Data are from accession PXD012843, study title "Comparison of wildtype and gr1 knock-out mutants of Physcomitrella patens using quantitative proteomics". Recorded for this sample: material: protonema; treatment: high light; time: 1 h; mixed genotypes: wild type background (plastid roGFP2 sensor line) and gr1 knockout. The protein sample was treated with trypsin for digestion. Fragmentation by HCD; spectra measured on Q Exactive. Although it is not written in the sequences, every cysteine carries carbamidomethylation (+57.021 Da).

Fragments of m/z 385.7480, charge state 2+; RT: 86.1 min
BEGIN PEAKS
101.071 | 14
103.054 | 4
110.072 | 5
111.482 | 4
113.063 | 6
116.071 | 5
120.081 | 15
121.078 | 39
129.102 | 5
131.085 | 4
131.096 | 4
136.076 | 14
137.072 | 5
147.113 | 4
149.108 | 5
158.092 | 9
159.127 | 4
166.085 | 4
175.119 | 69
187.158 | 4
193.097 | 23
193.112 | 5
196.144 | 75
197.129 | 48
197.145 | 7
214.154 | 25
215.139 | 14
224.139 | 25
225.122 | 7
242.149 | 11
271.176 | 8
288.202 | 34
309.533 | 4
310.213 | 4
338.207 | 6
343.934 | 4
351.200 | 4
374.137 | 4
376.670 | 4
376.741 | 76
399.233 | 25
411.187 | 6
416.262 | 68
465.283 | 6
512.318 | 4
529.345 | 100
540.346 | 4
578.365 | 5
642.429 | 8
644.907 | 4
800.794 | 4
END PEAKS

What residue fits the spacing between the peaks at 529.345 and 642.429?
The interval measures 113.084 and matches leucine or isoleucine (L/I), residue mass 113.084.

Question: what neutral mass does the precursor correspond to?
769.481 Da, from (m/z − 1.00728) × 2.

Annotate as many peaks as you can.
a2 101.071, y1-NH3 158.092, y1 175.119, a3 214.154, b3-H2O 224.139, b3 242.149, y2-NH3 271.176, y2 288.202, parent-H2O²⁺ 376.741, y4-NH3 399.233, y4 416.262, b6-H2O 465.283, y5-NH3 512.318, y5 529.345, b7-H2O 578.365, y6 642.429

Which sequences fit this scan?
AGLIGALR - confident, 98%